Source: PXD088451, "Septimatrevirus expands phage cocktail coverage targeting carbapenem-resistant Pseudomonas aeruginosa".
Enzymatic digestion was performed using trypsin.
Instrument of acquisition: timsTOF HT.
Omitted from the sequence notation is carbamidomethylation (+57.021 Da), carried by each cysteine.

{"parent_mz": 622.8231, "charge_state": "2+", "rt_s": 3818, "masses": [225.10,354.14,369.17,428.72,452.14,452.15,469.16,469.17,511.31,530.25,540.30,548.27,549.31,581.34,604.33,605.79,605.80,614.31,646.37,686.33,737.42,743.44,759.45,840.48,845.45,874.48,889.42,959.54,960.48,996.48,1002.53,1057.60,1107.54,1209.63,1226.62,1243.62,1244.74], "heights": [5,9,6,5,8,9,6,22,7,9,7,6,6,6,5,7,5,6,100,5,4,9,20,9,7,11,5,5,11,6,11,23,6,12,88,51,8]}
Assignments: y4 at 549.31; y5 +P at 646.37; y6 +L at 759.45; y7 +D at 874.48; y8 +Q at 1002.53; b2-H2O at 225.10; b3-NH3 at 354.14; b4-NH3 at 469.17; precursor-NH3++ at 614.31
First choice: QNQDLPNFLR, probability 0.99
Modifications: none
Error: +0.6 ppm
Backbone bonds with an ion: 5 of 9
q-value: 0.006
Observed mass: 1243.632 Da